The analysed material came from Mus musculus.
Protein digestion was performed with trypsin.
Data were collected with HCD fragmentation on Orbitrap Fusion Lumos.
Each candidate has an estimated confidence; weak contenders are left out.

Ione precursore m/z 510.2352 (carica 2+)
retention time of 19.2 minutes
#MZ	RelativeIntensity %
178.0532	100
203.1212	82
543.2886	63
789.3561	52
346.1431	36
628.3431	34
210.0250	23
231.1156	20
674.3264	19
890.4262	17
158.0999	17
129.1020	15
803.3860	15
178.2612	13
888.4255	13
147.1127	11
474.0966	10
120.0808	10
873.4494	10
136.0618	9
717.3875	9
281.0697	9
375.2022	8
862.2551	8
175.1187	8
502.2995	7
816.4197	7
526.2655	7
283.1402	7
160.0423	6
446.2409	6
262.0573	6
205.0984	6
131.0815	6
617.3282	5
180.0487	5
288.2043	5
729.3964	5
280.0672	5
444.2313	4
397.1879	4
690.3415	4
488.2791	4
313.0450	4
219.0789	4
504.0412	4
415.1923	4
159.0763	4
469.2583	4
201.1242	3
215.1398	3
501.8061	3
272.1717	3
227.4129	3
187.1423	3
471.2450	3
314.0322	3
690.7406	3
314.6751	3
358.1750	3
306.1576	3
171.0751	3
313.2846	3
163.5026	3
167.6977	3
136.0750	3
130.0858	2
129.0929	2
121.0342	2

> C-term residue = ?
K, that is, lysine.

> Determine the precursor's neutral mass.
First m/z − 1.00728, then × 2: 1018.456 Da.

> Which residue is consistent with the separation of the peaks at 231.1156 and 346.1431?
The gap is 115.0275, which matches aspartate (D), residue mass 115.0269.

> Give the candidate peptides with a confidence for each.
MVDMPANNK, probability 0.99

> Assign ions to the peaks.
y1-H2O = 129.10; y1-NH3 = 130.09; y1 = 147.11; a2 = 203.12; b2 = 231.12; PAN internal = 283.14; b3 = 346.14; y3-NH3 = 358.18; y3 = 375.20; y5-NH3 = 526.27; y5 = 543.29; y6 = 674.33; y7 = 789.36; y8 = 888.43
Probably mixed in: MSGEEAEIR, 2+, precursor 511.23. Ions: y1 = 175.12; b2 = 219.08; y2 = 288.20; y4 = 488.28; y5 = 617.33; y7 = 803.39; y8 = 890.43